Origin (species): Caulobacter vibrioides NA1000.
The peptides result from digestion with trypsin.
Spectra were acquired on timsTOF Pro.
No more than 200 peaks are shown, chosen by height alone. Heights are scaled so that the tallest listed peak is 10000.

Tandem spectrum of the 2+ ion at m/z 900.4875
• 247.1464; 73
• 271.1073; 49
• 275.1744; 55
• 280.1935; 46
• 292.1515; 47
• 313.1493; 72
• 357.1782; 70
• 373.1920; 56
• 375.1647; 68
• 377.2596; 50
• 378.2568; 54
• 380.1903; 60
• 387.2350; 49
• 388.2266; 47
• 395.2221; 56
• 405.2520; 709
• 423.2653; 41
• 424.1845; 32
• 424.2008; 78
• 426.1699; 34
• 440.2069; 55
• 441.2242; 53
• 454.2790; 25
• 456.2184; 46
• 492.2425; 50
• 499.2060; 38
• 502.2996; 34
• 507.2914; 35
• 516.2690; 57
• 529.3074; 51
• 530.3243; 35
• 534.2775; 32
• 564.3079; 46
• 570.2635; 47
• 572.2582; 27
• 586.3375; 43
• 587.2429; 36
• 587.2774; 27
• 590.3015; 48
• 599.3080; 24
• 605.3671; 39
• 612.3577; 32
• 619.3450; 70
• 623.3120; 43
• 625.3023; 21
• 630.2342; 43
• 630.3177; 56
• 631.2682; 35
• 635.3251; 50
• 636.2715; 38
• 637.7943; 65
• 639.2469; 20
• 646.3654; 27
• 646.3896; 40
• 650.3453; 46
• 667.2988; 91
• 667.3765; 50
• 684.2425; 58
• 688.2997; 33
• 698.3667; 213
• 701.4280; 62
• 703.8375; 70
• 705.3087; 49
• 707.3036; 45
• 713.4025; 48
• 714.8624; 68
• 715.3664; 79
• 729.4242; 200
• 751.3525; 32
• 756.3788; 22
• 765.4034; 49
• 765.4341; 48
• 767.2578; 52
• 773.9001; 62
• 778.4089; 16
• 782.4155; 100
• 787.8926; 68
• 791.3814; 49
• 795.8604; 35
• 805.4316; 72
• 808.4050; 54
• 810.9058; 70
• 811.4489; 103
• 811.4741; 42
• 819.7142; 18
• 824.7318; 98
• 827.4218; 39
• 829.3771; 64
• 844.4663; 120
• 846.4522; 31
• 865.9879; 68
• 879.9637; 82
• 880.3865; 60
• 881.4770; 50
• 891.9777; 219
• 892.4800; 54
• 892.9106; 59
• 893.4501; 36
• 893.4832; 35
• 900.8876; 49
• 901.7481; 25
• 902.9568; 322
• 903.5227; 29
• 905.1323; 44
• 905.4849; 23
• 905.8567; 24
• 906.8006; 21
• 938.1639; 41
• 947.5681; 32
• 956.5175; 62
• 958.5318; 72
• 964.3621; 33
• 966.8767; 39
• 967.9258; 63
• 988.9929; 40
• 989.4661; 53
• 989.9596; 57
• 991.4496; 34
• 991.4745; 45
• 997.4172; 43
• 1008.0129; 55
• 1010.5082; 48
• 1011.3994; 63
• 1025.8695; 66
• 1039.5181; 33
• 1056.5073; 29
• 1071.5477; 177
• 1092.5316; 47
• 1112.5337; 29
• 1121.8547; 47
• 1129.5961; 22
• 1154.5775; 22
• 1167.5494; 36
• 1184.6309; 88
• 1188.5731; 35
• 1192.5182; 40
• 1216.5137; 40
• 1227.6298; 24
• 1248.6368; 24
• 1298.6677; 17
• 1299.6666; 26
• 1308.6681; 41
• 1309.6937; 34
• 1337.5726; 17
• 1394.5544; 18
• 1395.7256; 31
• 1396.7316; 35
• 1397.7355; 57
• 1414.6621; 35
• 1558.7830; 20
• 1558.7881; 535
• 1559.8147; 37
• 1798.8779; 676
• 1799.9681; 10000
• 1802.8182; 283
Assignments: 377.2596: a3, 387.2350: b3-H2O, 388.2266: b3-NH3, 405.2520: b3, 502.2996: b4, 599.3080: b5-NH3, 646.3896: y6, 698.3667: y12 2+, 729.4242: b6, 827.4218: b7-NH3, 844.4663: b7, 891.9777: precursor-NH3 2+, 892.4800: precursor-NH3 2+ iso1, 956.5175: y8, 1071.5477: y9, 1154.5775: b9, 1184.6309: y10, 1298.6677: b11, 1299.6666: b11 iso1, 1395.7256: y12, 1396.7316: y12 iso1, 1397.7355: y12 iso2, 1558.7881: y13, 1799.9681: precursor
Sequence: KLYPNIDFYSGITLR (confidence 90%)
Modified residues: none
Elemental formula: C85H130N20O23
Calculated mass: 1798.9618 Da
Bond coverage: 8 of 14
Neutral mass: 1798.960 Da
Order not fixed by the main ion series: K1-L2, F8-Y9, S10-G11, I12-R15